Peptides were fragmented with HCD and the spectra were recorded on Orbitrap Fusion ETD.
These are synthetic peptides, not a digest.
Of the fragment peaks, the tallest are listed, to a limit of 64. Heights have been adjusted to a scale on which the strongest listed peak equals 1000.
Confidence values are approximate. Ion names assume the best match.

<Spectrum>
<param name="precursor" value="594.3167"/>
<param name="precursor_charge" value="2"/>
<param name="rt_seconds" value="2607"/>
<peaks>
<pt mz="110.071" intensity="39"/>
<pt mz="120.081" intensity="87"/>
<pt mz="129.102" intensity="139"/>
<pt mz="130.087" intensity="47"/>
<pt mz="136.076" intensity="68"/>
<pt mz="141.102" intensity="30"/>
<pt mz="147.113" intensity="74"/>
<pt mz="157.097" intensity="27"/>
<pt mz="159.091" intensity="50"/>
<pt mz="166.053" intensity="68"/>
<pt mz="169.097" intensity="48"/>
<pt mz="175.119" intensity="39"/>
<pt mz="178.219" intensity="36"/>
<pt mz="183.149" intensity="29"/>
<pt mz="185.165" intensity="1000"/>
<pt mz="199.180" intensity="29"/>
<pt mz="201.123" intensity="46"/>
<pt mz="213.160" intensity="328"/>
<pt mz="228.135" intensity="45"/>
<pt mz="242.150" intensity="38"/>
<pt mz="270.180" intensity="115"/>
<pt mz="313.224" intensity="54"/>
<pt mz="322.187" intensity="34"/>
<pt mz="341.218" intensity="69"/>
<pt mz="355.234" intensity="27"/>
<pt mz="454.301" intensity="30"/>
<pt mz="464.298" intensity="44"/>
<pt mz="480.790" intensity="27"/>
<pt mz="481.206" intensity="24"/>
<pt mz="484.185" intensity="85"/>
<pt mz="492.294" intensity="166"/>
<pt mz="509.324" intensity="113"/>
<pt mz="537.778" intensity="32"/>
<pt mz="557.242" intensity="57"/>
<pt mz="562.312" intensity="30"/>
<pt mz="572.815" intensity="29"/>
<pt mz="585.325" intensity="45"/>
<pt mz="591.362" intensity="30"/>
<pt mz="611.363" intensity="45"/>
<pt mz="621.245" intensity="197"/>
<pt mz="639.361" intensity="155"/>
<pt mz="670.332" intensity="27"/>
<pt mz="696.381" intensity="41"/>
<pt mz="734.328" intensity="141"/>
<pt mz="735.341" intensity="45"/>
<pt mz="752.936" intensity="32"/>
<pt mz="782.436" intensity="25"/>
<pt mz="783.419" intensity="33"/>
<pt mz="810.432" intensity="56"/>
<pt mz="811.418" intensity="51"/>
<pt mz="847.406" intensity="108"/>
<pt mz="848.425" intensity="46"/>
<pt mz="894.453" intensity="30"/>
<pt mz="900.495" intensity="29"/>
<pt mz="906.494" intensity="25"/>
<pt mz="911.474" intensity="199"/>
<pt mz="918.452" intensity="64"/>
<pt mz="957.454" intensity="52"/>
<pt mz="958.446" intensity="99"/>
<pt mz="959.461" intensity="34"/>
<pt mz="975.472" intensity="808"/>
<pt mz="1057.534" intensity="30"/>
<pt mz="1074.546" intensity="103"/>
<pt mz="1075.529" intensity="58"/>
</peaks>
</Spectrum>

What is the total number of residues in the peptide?
Length: 11 residues.

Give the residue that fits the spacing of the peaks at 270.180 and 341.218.
Difference 71.038, in line with alanine (A) (residue mass 71.037).

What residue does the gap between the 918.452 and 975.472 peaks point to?
The spacing comes out at 57.020. That corresponds to glycine (G), residue mass 57.021.

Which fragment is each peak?
ion	m/z
y1	166.05
y4	484.19
y5	621.25
y6	734.33
y7	847.41
y8	918.45
y9	975.47
y10	1074.55
y10^2	537.78
b2	213.16
b3	270.18
b4	341.22
b5	454.30
y5-64	557.24
y6-64	670.33
y7-64	783.42
y9-64	911.47
y9-17	958.45
a2	185.17
a4	313.22
precursor-64^2	562.31
VG-28 internal	129.10
VG internal	157.10
VGA internal	228.14
GAL internal	242.15
GALL internal	355.23
immonium H	110.07
immonium F	120.08
y6 M+1	735.34
y9-17 M+1	959.46

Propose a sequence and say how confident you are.
IVGALLHFGNM[+15.9949]
Confidence: near certain